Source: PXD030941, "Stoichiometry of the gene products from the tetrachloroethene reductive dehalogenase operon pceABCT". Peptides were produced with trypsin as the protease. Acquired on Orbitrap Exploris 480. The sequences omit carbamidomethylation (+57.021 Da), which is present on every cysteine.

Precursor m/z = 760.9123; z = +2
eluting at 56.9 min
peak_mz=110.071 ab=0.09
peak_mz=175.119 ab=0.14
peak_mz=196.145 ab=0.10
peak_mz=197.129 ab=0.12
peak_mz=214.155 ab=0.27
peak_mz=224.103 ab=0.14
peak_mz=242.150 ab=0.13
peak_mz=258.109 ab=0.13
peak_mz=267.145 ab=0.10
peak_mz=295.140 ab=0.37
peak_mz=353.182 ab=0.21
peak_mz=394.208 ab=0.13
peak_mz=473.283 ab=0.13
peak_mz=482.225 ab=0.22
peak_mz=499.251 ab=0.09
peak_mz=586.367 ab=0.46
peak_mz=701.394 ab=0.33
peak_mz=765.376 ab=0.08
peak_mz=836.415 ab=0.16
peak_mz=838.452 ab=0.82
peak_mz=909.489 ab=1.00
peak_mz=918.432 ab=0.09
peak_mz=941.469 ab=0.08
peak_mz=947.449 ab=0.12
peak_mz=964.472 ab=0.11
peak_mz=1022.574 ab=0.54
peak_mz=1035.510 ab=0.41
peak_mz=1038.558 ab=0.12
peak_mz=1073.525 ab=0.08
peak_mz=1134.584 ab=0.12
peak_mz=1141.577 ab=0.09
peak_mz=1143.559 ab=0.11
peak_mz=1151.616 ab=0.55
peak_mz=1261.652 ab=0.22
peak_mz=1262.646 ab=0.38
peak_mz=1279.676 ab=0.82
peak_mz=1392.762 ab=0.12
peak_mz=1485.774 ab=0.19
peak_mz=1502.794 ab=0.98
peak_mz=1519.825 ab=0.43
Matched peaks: y1 +R = 175.119 | y4 +GIQ = 473.283 | y5 +L = 586.367 | y6 +D = 701.394 | y7 +H = 838.452 | y8 +A = 909.489 | y9 +L = 1022.574 | y10 +E = 1151.616 | y11 +Q = 1279.676 | y12 +I = 1392.762 | b2 +QI = 242.150 | b4 +QE = 499.251 | y10-NH3 = 1134.584 | y11-NH3 = 1262.646 | b3-NH3 = 353.182 | b4-NH3 = 482.225 | b8-NH3 = 918.432 | a2 = 214.155 | int(QE) = 258.109 | H immonium = 110.071
Top candidate: QIQELAHDLGIQR (confidence 99%)
Mods: none | Formula: C65H109N21O21 | Error: -0.4 ppm | Observed mass: 1519.810 Da | Stretches of unproven order: G10-Q12